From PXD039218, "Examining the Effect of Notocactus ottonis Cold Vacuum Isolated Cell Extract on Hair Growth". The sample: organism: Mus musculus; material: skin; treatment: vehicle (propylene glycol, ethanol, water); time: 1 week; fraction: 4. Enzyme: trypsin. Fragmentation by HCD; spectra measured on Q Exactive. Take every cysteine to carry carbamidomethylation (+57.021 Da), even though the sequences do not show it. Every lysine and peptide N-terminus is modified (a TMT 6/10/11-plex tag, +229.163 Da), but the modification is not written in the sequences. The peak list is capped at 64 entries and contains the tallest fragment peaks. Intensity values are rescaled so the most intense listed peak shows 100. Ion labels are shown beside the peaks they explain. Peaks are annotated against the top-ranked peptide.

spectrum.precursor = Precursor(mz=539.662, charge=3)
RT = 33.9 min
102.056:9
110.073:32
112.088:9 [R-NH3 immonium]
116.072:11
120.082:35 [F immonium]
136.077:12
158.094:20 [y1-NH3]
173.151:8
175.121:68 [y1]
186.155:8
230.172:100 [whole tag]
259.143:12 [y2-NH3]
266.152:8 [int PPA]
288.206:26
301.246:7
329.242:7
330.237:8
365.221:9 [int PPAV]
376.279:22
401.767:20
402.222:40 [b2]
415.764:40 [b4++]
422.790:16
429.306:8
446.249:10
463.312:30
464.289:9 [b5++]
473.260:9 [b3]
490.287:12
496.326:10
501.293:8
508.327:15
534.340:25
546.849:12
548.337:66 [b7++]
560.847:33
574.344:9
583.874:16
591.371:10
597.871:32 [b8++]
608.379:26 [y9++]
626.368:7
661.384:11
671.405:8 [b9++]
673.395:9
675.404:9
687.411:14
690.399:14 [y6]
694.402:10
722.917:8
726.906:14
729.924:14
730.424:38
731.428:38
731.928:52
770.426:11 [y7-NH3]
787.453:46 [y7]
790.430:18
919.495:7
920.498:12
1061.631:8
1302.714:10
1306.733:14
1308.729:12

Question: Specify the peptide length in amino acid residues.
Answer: 11 amino acid residues.

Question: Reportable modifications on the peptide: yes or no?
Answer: Negative.

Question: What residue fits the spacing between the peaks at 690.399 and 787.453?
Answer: The observed gap, 97.054, agrees with the residue mass of proline (P), 97.053.

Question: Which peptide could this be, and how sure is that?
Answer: GDAKPPAVFTR
How sure: 0.99
Also possible: n/a

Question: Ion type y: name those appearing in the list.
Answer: y1, y6, y7 and y9.

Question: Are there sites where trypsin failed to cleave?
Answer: None were missed.

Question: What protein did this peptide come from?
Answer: Mast cell protease 4 (Mcpt4, P21812, Mus musculus), residues 221 to 231.